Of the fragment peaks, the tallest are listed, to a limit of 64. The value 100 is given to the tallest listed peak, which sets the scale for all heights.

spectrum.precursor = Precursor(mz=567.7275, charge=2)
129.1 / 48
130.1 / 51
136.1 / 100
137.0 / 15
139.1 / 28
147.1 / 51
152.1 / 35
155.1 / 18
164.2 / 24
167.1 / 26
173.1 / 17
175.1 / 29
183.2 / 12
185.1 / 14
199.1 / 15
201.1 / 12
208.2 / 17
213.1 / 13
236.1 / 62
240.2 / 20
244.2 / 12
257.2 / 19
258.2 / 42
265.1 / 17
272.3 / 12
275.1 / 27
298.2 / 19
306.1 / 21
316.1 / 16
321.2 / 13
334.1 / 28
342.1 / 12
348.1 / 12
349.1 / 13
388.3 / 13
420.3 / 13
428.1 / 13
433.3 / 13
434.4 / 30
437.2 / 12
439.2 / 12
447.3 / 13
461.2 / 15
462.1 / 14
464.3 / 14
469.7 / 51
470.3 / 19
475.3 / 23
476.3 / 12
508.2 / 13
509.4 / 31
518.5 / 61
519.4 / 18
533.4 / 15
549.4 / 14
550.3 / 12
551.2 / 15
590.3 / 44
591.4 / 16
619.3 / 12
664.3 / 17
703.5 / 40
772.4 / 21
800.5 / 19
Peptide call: S[Phospho]PS[Phospho]IDSIQK 0.99
PTMs: phosphorylation on S1 and phosphorylation on S3 | Elemental formula: C41H73N11O22P2 | Precursor error: -0.2 ppm | Share of listed intensity explained: 31% | Backbone bonds with an ion: 7 of 8 | Order not fixed by the main ion series: S1-P2
Assignments: 129.1: y1-H2O | 130.1: y1-NH3 | 147.1: y1 | 167.1: b2-H3PO4 | 265.1: b2 | 275.1: y2 | 334.1: b3-H3PO4 | 388.3: y3 | 475.3: y4 | 518.5: parent-H3PO4²⁺ | 590.3: y5 | 591.4: y5 isotope | 703.5: y6 | 772.4: y7-H3PO4

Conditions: The sample was prepared from Mus musculus. Acquired on Orbitrap Fusion Lumos. MS2 resolution: low (0.5 m/z tolerance).